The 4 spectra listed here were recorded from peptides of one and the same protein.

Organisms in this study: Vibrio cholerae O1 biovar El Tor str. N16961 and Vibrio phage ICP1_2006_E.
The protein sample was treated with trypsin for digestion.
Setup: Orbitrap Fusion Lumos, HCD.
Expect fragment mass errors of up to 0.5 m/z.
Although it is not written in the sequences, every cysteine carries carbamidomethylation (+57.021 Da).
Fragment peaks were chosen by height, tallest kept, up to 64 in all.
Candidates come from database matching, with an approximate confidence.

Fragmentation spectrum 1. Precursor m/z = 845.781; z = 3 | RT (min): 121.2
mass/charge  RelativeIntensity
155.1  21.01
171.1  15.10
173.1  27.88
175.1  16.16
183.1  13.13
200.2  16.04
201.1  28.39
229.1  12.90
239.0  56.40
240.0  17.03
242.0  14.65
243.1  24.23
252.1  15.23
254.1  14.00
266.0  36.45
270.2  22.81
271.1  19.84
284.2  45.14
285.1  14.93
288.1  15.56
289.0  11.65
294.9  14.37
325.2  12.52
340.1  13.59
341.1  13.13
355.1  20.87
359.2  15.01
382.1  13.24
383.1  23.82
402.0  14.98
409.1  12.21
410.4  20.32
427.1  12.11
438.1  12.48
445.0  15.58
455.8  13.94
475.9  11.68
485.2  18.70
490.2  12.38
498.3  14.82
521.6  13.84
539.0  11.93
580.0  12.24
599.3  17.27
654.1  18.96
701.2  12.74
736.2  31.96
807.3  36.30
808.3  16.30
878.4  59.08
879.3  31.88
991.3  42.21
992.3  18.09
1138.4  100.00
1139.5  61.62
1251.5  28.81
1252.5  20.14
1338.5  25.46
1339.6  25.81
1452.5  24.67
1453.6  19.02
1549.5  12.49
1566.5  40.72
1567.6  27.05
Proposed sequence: LSTVAAAGANLNNSIFIAAHNYFR, probability 0.99
Peak identities: 173.1 a2, 175.1 y1, 183.1 b2-H2O, 201.1 b2 or b4^2, 243.1 y3^2, 383.1 b4-H2O, 599.3 b13^2 or y4, 736.2 y5, 807.3 y6, 808.3 y6 iso1, 878.4 y7, 879.3 y7 iso1, 991.3 y8, 992.3 y8 iso1, 1138.4 y9, 1139.5 y9 iso1, 1251.5 y10, 1252.5 y10 iso1, 1338.5 y11, 1339.6 y11 iso1, 1452.5 y12, 1453.6 y12 iso1, 1566.5 y13, 1567.6 y13 iso1

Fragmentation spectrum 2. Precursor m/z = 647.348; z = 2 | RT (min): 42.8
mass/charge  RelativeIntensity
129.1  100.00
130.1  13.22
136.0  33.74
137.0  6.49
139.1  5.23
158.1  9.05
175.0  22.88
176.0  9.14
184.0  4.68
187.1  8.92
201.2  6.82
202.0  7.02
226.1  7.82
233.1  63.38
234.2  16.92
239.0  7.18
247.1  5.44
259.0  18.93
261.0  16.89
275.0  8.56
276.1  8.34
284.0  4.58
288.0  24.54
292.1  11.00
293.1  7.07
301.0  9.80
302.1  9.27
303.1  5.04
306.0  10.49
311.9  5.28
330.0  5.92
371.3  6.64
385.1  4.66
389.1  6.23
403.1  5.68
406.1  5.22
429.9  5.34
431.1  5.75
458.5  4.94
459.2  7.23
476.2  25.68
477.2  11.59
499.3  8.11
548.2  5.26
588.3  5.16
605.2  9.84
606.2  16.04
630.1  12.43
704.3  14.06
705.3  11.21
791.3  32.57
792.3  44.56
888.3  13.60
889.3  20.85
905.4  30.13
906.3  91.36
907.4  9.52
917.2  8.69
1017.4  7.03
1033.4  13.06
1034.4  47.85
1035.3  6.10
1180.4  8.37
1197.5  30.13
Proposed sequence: PYKNSVESITR, probability 0.99
Peak identities: 136.0 immonium Y, 158.1 y1-NH3, 175.0 y1, 233.1 a2, 259.0 y2-NH3, 261.0 b2, 276.1 y2, 459.2 y4-NH3, 476.2 y4, 588.3 y5-NH3, 605.2 y5, 704.3 y6, 791.3 y7, 888.3 b8-NH3, 905.4 y8, 1033.4 y9

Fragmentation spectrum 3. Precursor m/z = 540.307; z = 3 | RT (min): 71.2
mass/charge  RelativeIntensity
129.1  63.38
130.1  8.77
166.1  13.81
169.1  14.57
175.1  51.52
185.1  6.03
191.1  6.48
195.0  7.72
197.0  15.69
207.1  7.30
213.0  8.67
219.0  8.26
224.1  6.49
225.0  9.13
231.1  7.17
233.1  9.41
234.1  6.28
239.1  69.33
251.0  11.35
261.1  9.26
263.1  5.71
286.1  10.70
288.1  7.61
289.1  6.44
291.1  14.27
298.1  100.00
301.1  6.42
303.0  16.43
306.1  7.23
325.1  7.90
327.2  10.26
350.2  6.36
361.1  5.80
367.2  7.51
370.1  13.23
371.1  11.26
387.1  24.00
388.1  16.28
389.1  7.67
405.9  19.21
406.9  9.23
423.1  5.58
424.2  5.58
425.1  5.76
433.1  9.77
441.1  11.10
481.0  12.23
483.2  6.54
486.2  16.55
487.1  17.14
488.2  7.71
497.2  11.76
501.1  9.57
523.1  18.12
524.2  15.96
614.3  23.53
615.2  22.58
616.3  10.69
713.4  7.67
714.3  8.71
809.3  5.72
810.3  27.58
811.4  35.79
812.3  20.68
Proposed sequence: KLFASFDPVKVPDR, probability 0.99
Peak identities: 175.1 y1, 195.0 b3^2, 224.1 b2-H2O, 370.1 y3-NH3, 387.1 y3, 405.9 y7^2, 486.2 y4, 614.3 y5, 713.4 y6, 809.3 b7, 810.3 y7

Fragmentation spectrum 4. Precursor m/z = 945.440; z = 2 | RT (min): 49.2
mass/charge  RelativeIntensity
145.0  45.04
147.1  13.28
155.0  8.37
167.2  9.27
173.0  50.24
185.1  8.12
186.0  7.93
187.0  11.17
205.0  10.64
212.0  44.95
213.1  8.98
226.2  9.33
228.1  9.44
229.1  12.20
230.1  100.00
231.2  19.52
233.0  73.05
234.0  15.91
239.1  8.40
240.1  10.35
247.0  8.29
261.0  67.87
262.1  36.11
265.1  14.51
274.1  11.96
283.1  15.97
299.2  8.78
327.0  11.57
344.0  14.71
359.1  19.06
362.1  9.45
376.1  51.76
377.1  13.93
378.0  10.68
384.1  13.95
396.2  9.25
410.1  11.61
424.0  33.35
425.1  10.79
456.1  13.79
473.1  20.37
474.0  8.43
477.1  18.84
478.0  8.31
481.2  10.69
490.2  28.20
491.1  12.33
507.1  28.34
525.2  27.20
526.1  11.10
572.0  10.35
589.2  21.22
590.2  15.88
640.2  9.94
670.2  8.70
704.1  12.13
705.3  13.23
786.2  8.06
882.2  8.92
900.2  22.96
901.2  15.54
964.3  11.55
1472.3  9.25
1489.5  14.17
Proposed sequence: TATKPYYTMEDVNNDK, probability 0.99
Peak identities: 145.0 a2, 147.1 y1, 155.0 b2-H2O, 173.0 b2, 262.1 y2, 274.1 b3, 359.1 y3-NH3, 376.1 y3, 377.1 y3 iso1, 481.2 b5-H2O, 490.2 y4, 491.1 y4 iso1, 589.2 y5, 704.1 y6, 964.3 y8

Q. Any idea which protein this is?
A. Conserved structural protein (ORF84, F1D1A6, Vibrio phage).

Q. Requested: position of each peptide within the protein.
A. PYKNSVESITR (2-12), LSTVAAAGANLNNSIFIAAHNYFR (13-36), TATKPYYTMEDVNNDK (37-52), KLFASFDPVKVPDR (410-423).

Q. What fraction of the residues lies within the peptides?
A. They cover 14% of the protein, 65 of its 463 residues.